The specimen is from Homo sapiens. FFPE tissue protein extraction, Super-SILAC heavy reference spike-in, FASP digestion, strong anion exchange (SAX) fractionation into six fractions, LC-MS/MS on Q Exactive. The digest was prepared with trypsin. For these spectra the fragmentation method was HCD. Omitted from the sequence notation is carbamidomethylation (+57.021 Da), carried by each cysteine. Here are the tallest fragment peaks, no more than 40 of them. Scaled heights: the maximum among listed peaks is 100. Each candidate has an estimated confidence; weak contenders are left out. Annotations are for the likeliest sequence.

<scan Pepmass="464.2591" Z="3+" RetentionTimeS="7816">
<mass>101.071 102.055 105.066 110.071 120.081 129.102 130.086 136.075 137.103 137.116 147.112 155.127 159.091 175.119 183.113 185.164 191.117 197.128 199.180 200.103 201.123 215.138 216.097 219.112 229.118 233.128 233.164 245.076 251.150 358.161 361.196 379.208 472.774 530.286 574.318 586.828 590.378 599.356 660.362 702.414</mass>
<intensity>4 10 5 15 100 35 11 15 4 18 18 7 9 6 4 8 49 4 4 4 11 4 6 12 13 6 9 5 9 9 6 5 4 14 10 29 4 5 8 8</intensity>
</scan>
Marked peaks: 147.112 y_1, 574.318 y_5, 702.414 y_6, 472.774 y_8^2, 530.286 y_9^2, 586.828 y_10^2, 660.362 y_11^2, 219.112 b_2, 129.102 y_1-H2O, 130.086 y_1-NH3, 191.117 a_2, 201.123 int. LD-CO, 229.118 int. LD, 245.076 int. DE, 358.161 int. LDE, 102.055 E immonium, 120.081 F immonium
Putative peptide: AFLDELKAENIK
Est. probability: 99%
Mods: none
Formula: C63H103N15O20
Calculated mass: 1389.7504 Da
Mass error: +3.7 ppm
Taxon: Homo sapiens
Order not fixed by the main ion series: E5-L6, A8-I11